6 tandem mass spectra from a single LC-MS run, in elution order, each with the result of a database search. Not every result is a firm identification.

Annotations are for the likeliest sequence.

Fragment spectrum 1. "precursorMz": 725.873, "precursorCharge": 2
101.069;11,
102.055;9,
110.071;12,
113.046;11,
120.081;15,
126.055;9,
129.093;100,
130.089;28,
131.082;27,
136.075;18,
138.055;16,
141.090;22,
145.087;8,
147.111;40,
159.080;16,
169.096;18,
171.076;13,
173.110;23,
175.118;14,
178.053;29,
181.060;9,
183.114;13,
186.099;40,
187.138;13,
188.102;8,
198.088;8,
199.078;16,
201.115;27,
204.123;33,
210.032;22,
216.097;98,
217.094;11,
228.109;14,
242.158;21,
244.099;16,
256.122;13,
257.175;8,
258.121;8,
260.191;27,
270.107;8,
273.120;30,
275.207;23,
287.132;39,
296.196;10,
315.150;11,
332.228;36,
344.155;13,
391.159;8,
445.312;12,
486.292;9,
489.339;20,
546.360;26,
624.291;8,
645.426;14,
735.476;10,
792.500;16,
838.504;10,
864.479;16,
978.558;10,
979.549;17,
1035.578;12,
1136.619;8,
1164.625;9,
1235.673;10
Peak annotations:
147.111 → y1+
332.228 → y2+
445.312 → y3+
546.360 → y4+
645.426 → y5+
792.500 → y6+
1035.578 → y8+
1164.625 → y9+
1235.673 → y10+
216.097 → b2+
287.132 → b3+
198.088 → b2-H2O+
270.107 → b3-NH3+
188.102 → a2+
391.159 → internal-NEF
102.055 → imm. E
120.081 → imm. F
Likeliest peptide: TNAENEFVTIK(+57.02)K (70%); else something unlisted (30%)

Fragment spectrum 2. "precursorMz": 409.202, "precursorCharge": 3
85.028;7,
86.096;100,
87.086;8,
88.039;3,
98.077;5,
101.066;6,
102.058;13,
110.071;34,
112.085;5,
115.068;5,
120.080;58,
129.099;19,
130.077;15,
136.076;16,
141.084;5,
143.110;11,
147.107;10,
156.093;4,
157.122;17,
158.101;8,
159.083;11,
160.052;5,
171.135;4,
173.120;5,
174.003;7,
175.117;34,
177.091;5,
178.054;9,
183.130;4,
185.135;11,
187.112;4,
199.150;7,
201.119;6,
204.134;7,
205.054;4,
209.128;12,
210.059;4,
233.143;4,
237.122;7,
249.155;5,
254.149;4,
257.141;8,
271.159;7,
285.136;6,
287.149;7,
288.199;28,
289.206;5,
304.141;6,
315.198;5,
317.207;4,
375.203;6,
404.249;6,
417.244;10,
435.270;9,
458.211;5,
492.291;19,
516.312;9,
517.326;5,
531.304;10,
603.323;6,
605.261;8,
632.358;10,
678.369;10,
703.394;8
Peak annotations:
175.117 → y1+
288.199 → y2+
435.270 → y3+
492.291 → y4+
605.261 → b4+
603.323 → y5-H2O+
287.149 → b2-NH3+
86.096 → imm. L/I
112.085 → imm. R-NH3
120.080 → imm. F
Likeliest peptide: FRED(+57.02)EGFLR (30%); else FRE(+57.02)DEGFLR (30%); else (+57.02)-FREDEGFLR (15%); else something unlisted (25%)

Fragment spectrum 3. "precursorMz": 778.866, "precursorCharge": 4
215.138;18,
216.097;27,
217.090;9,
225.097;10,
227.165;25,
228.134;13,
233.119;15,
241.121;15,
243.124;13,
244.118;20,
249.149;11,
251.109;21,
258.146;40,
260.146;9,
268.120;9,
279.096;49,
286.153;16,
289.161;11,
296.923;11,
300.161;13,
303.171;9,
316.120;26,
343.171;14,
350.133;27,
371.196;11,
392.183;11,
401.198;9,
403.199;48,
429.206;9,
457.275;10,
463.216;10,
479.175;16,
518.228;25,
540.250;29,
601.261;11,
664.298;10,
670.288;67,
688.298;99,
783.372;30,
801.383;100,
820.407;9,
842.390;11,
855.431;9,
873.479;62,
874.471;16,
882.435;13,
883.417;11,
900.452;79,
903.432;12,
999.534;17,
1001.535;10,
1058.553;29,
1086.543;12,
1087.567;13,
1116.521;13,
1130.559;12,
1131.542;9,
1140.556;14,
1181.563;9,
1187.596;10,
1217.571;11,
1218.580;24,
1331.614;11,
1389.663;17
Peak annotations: -
Likeliest peptide: no confident match

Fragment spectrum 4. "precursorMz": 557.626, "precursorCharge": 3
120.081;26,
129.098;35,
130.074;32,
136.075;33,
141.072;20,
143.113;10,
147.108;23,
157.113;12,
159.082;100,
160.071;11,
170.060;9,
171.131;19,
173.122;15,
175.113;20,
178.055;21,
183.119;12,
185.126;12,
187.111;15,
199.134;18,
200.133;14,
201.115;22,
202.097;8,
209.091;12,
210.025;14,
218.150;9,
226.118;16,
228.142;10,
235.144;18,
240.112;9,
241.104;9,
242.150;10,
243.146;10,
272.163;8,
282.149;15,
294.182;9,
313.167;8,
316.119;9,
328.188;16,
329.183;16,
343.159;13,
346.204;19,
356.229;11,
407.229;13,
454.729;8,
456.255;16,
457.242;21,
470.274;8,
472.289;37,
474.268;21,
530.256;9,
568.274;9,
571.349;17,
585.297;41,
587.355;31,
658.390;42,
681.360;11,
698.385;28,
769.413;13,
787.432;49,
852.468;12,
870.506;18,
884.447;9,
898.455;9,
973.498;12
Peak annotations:
218.150 → y2+
346.204 → y3+
474.268 → y4+
587.355 → y5+
294.182 → y5++
658.390 → y6+
787.432 → y7+
973.498 → y8+
243.146 → b2+
356.229 → b3+
470.274 → b4+
585.297 → b5+
698.385 → b6+
884.447 → b7+
329.183 → y3-NH3+
456.255 → y4-H2O+
457.242 → y4-NH3+
769.413 → y7-H2O+
226.118 → b2-NH3+
568.274 → b5-NH3+
681.360 → b6-NH3+
343.159 → internal-LND
Likeliest peptide: NKLNDLE(+57.02)EALQQAK (90%)
Modifications: carbamidomethylation on E7 | Protein match: Keratin, type II cytoskeletal 2 epidermal (KRT2, P35908) | Protein positions: 440-453

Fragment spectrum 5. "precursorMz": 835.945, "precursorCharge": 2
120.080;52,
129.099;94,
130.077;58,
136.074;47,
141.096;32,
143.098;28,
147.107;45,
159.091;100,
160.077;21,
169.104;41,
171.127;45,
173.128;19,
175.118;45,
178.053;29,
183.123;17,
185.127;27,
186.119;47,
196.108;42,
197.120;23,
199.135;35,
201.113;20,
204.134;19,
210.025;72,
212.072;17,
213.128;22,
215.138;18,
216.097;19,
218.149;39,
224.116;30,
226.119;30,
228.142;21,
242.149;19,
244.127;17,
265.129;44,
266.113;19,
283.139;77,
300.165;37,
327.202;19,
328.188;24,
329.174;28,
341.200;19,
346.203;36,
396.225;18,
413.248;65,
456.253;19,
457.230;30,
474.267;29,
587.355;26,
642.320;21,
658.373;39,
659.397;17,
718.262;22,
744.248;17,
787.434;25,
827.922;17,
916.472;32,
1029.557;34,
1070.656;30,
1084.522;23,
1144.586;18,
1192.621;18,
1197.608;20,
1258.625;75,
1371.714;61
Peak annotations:
218.149 → y2+
346.203 → y3+
474.267 → y4+
587.355 → y5+
787.434 → y7+
916.472 → y8+
1029.557 → y9+
1144.586 → y10+
1258.625 → y11+
1371.714 → y12+
300.165 → b2+
413.248 → b3+
642.320 → b5+
1084.522 → b9+
1197.608 → b10+
456.253 → y4-H2O+
283.139 → b2-NH3+
396.225 → b3-NH3+
Likeliest peptide: (+57.02)-NKLNDLEEALQQAK (55%); else NK(+57.02)LNDLEEALQQAK (15%); else something unlisted (30%)

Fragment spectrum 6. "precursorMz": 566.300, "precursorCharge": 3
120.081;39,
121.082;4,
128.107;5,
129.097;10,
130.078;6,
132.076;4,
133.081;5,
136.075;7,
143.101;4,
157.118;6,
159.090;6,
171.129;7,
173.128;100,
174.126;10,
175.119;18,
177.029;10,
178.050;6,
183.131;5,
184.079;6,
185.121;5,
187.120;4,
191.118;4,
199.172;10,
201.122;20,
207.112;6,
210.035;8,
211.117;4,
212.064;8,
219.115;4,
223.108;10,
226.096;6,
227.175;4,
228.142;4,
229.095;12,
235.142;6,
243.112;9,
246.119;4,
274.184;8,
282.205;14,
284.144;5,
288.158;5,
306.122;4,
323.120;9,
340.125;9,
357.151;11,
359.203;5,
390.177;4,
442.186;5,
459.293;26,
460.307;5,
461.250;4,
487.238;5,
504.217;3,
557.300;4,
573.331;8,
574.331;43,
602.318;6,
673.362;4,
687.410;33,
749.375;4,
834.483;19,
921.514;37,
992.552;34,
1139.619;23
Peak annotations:
175.119 → y1+
274.184 → y2+
574.331 → y4+
687.410 → y5+
834.483 → y6+
921.514 → y7+
992.552 → y8+
1139.619 → y9+
201.122 → b2+
557.300 → y4-NH3+
173.128 → a2+
191.118 → internal-FA-CO
219.115 → internal-FA
120.081 → imm. F
Likeliest peptide: SLNDKFASFID(+57.02)KVR (55%); else SLNDKFASFIDK(+57.02)VR (20%); else something unlisted (25%)

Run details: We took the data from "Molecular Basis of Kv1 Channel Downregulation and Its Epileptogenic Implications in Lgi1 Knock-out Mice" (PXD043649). Species of origin: Mus musculus. Recorded for this sample: extract: anti-Kv1.2 immunoprecipitate (CHAPS-solubilised). The protease used was trypsin. MS/MS acquired on Q Exactive.